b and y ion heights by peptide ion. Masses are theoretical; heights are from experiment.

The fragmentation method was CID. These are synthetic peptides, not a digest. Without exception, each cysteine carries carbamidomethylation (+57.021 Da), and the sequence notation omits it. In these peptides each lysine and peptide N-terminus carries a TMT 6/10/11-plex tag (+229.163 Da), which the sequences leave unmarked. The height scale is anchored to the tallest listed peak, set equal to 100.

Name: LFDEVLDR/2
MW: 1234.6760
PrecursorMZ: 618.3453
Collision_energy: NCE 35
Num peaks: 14
175.119 7 y1
290.146 2 y2
343.254 16 b1
403.230 3 y3
490.323 10 b2
502.298 31 y4
605.350 100 b3
631.341 72 y5
734.392 36 b4
746.368 8 y6
833.461 27 b5
893.436 25 y7
946.545 17 b6
1061.572 70 b7

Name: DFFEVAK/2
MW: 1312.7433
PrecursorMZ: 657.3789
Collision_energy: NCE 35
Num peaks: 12
345.197 68 b1
376.276 44 y1
447.313 69 y2
492.266 41 b2
546.381 76 y3
639.334 44 b3
675.424 44 y4
768.377 100 b4
822.492 65 y5
867.445 59 b5
938.482 40 b6
969.561 71 y6

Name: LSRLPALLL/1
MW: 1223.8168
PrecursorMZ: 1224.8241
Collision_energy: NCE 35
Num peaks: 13
343.254 3 b1
429.307 4 y4
430.286 9 b2
526.360 5 y5
586.387 55 b3
639.444 14 y6
699.471 23 b4
795.545 9 y7
796.524 3 b5
867.561 13 b6
882.577 12 y8
980.645 40 b7
1093.729 100 b8

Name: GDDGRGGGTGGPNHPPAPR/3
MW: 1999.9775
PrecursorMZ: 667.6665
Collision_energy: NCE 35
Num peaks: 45
269.161 2 y5++
272.172 3 y2
287.192 2 b1
337.690 1 y6++
365.688 8 b5++
402.219 24 b2
422.709 1 b7++
440.262 6 y4
443.238 3 y8++
451.220 2 b8++
471.749 2 y9++
500.260 4 y10++
501.744 3 b9++
517.246 79 b3
530.254 4 b10++
537.314 48 y5
550.783 2 y11++
558.765 5 b11++
574.267 4 b4
579.294 3 y12++
607.805 6 y13++
636.316 14 y14++
674.373 5 y6
714.366 2 y15++
730.368 2 b5
732.843 47 b14++
742.877 100 y16++
781.369 4 b15++
787.390 2 b6
788.416 2 y7
800.390 43 y17++
829.895 2 b16++
844.411 2 b7
857.904 4 y18++
865.414 10 b17++
885.469 5 y8
913.940 12 b18++
942.490 3 y9
999.512 3 y10
1100.560 1 y11
1116.523 1 b11
1214.603 2 y13
1271.624 5 y14
1327.619 2 b13
1464.678 1 b14

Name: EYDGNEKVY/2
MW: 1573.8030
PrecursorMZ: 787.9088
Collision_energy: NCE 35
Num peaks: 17
359.213 13 b1
441.250 1 y5++
522.276 16 b2
527.274 1 y7++
608.806 3 y8++
637.303 92 b3
638.407 46 y3
647.838 68 b7++
694.325 18 b4
697.372 100 b8++
767.450 5 y4
808.367 4 b5
881.493 13 y5
937.410 17 b6
938.514 85 y6
1053.541 9 y7
1216.605 11 y8

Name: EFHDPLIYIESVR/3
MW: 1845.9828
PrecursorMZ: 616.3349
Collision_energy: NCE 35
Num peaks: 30
175.119 1 y1
322.174 6 b3++
359.213 4 b1
361.219 9 y3
379.687 53 b4++
428.214 18 b5++
440.250 1 y7++
484.756 100 b6++
490.262 18 y4
506.281 6 b2
541.298 50 b7++
545.319 51 y9++
602.832 8 y10++
603.346 27 y5
622.829 11 b8++
643.340 9 b3
679.371 4 b9++
743.893 6 b10++
744.896 14 y12++
758.367 40 b4
766.409 64 y6
787.409 3 b11++
836.943 14 b12++
855.420 1 b5
879.493 32 y7
968.504 2 b6
992.578 3 y8
1081.588 1 b7
1089.630 15 y9
1204.657 1 y10